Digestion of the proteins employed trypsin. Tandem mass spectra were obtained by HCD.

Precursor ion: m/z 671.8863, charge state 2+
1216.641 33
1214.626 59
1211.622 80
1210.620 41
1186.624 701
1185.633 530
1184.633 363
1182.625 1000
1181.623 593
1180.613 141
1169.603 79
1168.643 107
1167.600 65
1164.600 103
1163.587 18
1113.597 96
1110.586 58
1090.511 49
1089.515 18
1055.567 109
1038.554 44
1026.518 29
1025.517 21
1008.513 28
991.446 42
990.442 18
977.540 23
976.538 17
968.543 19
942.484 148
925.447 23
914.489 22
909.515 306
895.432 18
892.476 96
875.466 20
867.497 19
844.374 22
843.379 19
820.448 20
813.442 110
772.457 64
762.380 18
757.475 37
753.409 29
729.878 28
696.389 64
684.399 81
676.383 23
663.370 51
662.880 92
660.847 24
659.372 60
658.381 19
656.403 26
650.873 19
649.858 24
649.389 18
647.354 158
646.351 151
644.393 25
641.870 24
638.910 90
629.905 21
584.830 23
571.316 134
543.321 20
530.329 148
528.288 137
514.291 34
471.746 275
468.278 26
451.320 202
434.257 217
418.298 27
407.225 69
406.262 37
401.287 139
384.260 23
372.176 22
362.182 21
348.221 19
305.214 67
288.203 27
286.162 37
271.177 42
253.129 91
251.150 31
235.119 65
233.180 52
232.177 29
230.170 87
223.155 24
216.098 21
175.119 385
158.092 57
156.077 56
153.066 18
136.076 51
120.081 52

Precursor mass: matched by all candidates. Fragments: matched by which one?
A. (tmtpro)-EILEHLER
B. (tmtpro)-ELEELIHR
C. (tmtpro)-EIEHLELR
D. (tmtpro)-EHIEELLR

Which one? D, (tmtpro)-EHIEELLR.

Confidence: high
Annotated peaks:
158.09  y1-NH3
175.12  y1
271.18  y2-NH3
288.20  y2
305.21  whole tag
372.18  int. IEE
384.26  y3-NH3
401.29  y3
406.26  a1
407.23  b4^2+
434.26  b1
471.75  b5^2+
528.29  b6^2+
530.33  y4
543.32  a2
571.32  b2
584.83  b7^2+
656.40  a3
659.37  y5
662.88  prec-H2O^2+
663.37  prec-NH3^2+
684.40  b3
772.46  y6
813.44  b4
909.52  y7
914.49  a5
942.48  b5
1055.57  b6
1168.64  b7